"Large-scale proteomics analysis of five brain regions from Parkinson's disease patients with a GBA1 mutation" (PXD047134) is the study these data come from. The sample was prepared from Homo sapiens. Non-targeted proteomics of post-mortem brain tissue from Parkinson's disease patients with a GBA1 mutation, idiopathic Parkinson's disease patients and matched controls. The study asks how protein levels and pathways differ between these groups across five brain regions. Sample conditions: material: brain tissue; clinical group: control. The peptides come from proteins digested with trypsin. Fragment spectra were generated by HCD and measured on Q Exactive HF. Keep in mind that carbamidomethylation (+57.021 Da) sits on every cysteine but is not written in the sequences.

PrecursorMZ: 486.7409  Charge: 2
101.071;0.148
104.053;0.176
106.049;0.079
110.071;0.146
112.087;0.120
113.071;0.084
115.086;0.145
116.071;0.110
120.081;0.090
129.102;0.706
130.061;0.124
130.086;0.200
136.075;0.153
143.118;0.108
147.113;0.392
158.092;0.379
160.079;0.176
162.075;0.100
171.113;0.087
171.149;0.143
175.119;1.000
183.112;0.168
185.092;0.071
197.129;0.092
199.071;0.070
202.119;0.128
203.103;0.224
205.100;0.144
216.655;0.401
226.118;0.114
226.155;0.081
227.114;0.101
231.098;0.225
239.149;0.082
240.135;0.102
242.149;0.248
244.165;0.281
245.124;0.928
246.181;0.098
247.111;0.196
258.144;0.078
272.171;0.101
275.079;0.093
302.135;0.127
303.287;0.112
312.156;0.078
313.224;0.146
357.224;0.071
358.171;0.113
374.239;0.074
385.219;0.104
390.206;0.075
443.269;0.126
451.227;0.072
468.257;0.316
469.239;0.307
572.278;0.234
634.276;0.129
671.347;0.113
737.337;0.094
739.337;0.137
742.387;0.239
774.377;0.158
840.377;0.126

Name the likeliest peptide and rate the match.
TEAVGGEGPR (almost certain)

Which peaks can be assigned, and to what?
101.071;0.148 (?)
104.053;0.176 (?)
106.049;0.079 (?)
110.071;0.146 (?)
112.087;0.120 (imm. R-NH3)
113.071;0.084 (?)
115.086;0.145 (?)
116.071;0.110 (?)
120.081;0.090 (?)
129.102;0.706 (?)
130.061;0.124 (?)
130.086;0.200 (?)
136.075;0.153 (?)
143.118;0.108 (?)
147.113;0.392 (?)
158.092;0.379 (y1-NH3)
160.079;0.176 (?)
162.075;0.100 (?)
171.113;0.087 (?)
171.149;0.143 (?)
175.119;1.000 (y1)
183.112;0.168 (?)
185.092;0.071 (?)
197.129;0.092 (?)
199.071;0.070 (?)
202.119;0.128 (?)
203.103;0.224 (a2)
205.100;0.144 (?)
216.655;0.401 (?)
226.118;0.114 (?)
226.155;0.081 (?)
227.114;0.101 (?)
231.098;0.225 (b2)
239.149;0.082 (?)
240.135;0.102 (?)
242.149;0.248 (?)
244.165;0.281 (?)
245.124;0.928 (?)
246.181;0.098 (?)
247.111;0.196 (?)
258.144;0.078 (?)
272.171;0.101 (y2)
275.079;0.093 (?)
302.135;0.127 (b3)
303.287;0.112 (?)
312.156;0.078 (?)
313.224;0.146 (?)
357.224;0.071 (?)
358.171;0.113 (?)
374.239;0.074 (?)
385.219;0.104 (?)
390.206;0.075 (?)
443.269;0.126 (?)
451.227;0.072 (?)
468.257;0.316 (?)
469.239;0.307 (?)
572.278;0.234 (y6)
634.276;0.129 (?)
671.347;0.113 (y7)
737.337;0.094 (?)
739.337;0.137 (?)
742.387;0.239 (y8)
774.377;0.158 (?)
840.377;0.126 (?)